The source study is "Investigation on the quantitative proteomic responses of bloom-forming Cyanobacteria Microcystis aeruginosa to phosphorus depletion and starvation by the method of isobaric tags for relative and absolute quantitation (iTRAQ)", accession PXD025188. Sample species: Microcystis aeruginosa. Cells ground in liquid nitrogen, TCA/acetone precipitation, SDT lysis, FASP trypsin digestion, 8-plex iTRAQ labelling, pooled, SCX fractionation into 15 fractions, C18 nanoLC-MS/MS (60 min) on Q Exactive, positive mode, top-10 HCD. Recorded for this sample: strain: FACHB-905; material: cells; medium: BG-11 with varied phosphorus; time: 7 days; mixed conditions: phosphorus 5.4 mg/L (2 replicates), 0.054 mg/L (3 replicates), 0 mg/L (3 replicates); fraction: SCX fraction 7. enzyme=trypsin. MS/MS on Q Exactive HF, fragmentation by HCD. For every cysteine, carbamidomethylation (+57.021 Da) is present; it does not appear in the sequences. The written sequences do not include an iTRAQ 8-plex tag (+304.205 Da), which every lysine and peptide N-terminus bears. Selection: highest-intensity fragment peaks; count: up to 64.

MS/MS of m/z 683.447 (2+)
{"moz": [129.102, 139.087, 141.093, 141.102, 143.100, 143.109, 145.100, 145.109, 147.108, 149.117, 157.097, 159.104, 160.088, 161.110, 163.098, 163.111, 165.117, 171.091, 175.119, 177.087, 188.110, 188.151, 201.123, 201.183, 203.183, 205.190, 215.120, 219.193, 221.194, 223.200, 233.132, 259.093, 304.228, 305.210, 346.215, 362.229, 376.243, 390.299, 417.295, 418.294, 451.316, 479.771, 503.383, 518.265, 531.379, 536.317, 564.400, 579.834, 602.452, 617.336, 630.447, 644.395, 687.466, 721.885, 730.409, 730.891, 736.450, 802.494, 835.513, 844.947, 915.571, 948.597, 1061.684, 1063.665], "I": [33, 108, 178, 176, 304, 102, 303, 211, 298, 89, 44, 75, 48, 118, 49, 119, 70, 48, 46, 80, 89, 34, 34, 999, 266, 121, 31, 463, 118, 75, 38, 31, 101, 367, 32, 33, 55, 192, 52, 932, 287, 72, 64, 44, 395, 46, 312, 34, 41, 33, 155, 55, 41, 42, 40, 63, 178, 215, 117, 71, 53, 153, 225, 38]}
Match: LLVGDLK (70%); or ILVGDLK (25%)
Assigned peaks (top candidate): {"intact tag": 305.210, "a1": 390.299, "b1": 418.294, "y1": 451.316, "a2": 503.383, "b2": 531.379, "y2": 564.400, "a3": 602.452, "b3": 630.447, "b4": 687.466, "y4": 736.450, "b5": 802.494, "y5": 835.513, "b6": 915.571, "y6": 948.597}